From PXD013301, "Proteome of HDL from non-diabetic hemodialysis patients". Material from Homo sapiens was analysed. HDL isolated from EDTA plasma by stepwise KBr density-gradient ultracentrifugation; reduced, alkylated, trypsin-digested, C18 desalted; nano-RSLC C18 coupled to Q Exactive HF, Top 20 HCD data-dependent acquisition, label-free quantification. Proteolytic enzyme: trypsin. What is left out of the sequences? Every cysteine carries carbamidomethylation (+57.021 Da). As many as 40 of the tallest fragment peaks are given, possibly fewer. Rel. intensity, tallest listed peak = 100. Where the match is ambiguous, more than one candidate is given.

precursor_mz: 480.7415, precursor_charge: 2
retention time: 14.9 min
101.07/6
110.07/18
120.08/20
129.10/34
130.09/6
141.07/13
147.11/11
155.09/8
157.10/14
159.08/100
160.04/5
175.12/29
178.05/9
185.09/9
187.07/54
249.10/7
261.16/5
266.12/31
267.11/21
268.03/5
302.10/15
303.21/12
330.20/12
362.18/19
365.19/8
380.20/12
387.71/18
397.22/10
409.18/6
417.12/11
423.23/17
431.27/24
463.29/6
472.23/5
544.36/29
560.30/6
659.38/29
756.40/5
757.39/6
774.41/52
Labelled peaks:
y1 +R 175.12
y2 +K 303.21
y3 +Q 431.27
y4 +L 544.36
y5 +D 659.38
y5^2+ 330.20
y6 +D 774.41
y6^2+ 387.71
y7^2+ +A 423.23
b2 +DA 187.07
b3 +D 302.10
b4 +D 417.12
y6-H2O 756.40
y6-NH3 757.39
a2 159.08
prec-NH3^2+ 472.23
imm. Q 101.07
Best candidate: DADDLQKR (confident)
Monoisotopic mass: 959.4672 Da
Mass error: +1.3 ppm
Intensity explained: 60%
Bonds covered: 7 of 7
Protein match: Apolipoprotein E (APOE, P02649)
Taxon: Homo sapiens
Observed mass: 959.468 Da
Order not shown by the fragments: none